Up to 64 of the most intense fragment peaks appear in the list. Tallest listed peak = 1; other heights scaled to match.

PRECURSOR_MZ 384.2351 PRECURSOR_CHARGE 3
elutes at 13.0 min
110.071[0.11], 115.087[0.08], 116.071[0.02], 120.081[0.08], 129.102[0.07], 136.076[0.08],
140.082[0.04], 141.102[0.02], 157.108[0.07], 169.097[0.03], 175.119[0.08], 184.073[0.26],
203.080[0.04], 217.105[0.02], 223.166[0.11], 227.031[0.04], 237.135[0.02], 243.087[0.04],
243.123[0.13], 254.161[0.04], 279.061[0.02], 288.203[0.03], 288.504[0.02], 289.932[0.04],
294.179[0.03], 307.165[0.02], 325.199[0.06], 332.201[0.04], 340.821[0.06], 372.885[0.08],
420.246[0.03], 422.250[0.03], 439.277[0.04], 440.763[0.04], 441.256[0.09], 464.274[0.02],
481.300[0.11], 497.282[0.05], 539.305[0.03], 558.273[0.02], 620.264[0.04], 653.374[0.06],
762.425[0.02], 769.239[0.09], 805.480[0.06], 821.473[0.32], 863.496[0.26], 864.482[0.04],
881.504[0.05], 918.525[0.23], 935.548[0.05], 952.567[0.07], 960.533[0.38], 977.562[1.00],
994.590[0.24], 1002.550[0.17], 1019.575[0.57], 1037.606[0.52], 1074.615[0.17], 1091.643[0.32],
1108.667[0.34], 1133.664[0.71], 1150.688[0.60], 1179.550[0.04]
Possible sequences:
* RPARPERRL | 0.99
Modified residues: none
Calculated monoisotopic mass: 1149.6843 Da
Error: -0.7 ppm
Explained intensity: 30%
Cleavages seen: 5 of 8
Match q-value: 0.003
Protein match: RNA polymerase II subunit A C-terminal domain phosphatase (CTDP1, Q9Y5B0)
Measured neutral mass: 1149.683 Da
Residues whose order the peaks leave open: P5-R7, R8-L9
Interpreted peaks:
110.071[0.11] "unassigned", 115.087[0.08] "unassigned", 116.071[0.02] "unassigned", 120.081[0.08] "unassigned", 129.102[0.07] "unassigned", 136.076[0.08] "unassigned",
140.082[0.04] "unassigned", 141.102[0.02] "unassigned", 157.108[0.07] "unassigned", 169.097[0.03] "unassigned", 175.119[0.08] "unassigned", 184.073[0.26] "unassigned",
203.080[0.04] "unassigned", 217.105[0.02] "unassigned", 223.166[0.11] "unassigned", 227.031[0.04] "unassigned", 237.135[0.02] "b2-NH3", 243.087[0.04] "unassigned",
243.123[0.13] "unassigned", 254.161[0.04] "b2", 279.061[0.02] "unassigned", 288.203[0.03] "y2", 288.504[0.02] "unassigned", 289.932[0.04] "unassigned",
294.179[0.03] "unassigned", 307.165[0.02] "unassigned", 325.199[0.06] "b3", 332.201[0.04] "y8+++", 340.821[0.06] "unassigned", 372.885[0.08] "unassigned",
420.246[0.03] "unassigned", 422.250[0.03] "int. PARP", 439.277[0.04] "unassigned", 440.763[0.04] "y7-NH3++", 441.256[0.09] "unassigned", 464.274[0.02] "b4-NH3",
481.300[0.11] "b4", 497.282[0.05] "unassigned", 539.305[0.03] "int. RPER", 558.273[0.02] "unassigned", 620.264[0.04] "unassigned", 653.374[0.06] "y5-NH3",
762.425[0.02] "unassigned", 769.239[0.09] "unassigned", 805.480[0.06] "unassigned", 821.473[0.32] "unassigned", 863.496[0.26] "b7", 864.482[0.04] "unassigned",
881.504[0.05] "unassigned", 918.525[0.23] "unassigned", 935.548[0.05] "unassigned", 952.567[0.07] "unassigned", 960.533[0.38] "unassigned", 977.562[1.00] "y8-NH3",
994.590[0.24] "y8", 1002.550[0.17] "unassigned", 1019.575[0.57] "unassigned", 1037.606[0.52] "unassigned", 1074.615[0.17] "unassigned", 1091.643[0.32] "unassigned",
1108.667[0.34] "unassigned", 1133.664[0.71] "unassigned", 1150.688[0.60] "p", 1179.550[0.04] "unassigned"

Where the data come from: Sample: Homo sapiens. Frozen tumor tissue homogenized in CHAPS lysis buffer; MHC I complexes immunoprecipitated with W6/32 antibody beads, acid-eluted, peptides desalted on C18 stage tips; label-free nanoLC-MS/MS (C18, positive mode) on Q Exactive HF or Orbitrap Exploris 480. Recorded for this sample: material: lung tumor tissue; clinical group: non-small cell lung carcinoma; extract: MHC class I immunoprecipitation (W6/32), eluted peptides. Keep in mind that nobody digested this sample with a protease before measuring it.